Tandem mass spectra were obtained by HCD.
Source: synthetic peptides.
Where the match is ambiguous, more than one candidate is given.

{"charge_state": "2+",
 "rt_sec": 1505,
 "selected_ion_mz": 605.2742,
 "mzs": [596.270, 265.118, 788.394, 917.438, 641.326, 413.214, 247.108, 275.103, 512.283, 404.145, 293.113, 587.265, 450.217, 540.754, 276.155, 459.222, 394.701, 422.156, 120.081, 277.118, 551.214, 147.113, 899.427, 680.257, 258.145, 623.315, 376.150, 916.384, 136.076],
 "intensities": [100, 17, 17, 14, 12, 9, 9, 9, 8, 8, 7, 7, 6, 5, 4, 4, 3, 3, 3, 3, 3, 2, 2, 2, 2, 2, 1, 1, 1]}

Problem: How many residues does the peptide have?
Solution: The peptide is 9 residues long.

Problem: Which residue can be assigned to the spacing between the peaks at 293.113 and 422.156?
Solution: Gap 129.043: glutamate (E), residue mass 129.043.

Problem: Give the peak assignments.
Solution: [(147.113, "y1 +K"), (276.155, "y2 +E"), (413.214, "y3 +H"), (512.283, "y4 +V"), (641.326, "y5 +E"), (788.394, "y6 +F"), (394.701, "y6++"), (917.438, "y7 +E"), (459.222, "y7++"), (540.754, "y8++ +Y"), (293.113, "b2 +EY"), (422.156, "b3 +E"), (258.145, "y2-H2O"), (623.315, "y5-H2O"), (899.427, "y7-H2O"), (450.217, "y7-H2O++"), (275.103, "b2-H2O"), (404.145, "b3-H2O"), (551.214, "b4-H2O"), (680.257, "b5-H2O"), (916.384, "b7-H2O"), (265.118, "a2"), (596.270, "p-H2O++"), (277.118, "EF internal"), (120.081, "immonium F"), (136.076, "immonium Y")]

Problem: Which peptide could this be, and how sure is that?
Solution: EYEFEVHEK
Posterior probability: 0.99

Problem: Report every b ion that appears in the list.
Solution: b2 and b3.